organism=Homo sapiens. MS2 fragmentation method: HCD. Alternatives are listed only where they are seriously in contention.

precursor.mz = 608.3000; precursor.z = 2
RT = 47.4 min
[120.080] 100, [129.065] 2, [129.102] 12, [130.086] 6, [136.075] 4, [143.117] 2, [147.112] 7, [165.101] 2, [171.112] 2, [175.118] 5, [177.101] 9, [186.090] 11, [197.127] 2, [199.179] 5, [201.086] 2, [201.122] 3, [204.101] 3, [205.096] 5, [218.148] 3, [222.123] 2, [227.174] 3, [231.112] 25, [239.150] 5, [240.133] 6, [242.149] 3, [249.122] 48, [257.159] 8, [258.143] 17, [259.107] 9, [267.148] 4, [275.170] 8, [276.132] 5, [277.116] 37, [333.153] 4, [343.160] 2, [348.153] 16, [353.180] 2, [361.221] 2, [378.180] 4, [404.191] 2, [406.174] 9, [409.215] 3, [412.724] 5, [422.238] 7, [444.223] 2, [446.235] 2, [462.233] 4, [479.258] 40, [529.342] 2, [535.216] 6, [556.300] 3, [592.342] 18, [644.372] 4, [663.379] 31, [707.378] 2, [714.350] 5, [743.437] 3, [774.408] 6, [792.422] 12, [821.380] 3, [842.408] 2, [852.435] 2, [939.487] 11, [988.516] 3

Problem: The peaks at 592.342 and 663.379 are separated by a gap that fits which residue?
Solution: The spacing comes out at 71.037. That corresponds to alanine (A), residue mass 71.037.

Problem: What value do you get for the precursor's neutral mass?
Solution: In daltons, 1214.585, from (m/z − 1.00728) × 2.

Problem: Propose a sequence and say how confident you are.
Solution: EFFEAIGFQK - 0.99

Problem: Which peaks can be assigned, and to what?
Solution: y1 147.11 | y2 275.17 | y3 422.24 | y4 479.26 | y5 592.34 | y6 663.38 | y7 792.42 | y8 939.49 | b2 277.12 | y1-H2O 129.10 | y1-NH3 130.09 | y2-H2O 257.16 | y2-NH3 258.14 | y4-NH3 462.23 | y7-H2O 774.41 | b2-H2O 259.11 | b3-H2O 406.17 | b4-H2O 535.22 | a2 249.12 | int. IG-CO 143.12 | int. IG 171.11 | int. GF-CO 177.10 | int. EA 201.09 | int. GF 205.10 | int. AIG 242.15 | int. FQ 276.13 | int. GFQ 333.15 | int. FEA 348.15 | int. IGFQ 446.24 | imm(F) 120.08

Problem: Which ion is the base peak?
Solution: m/z 120.080 is due to imm(F), that is, the immonium ion of phenylalanine.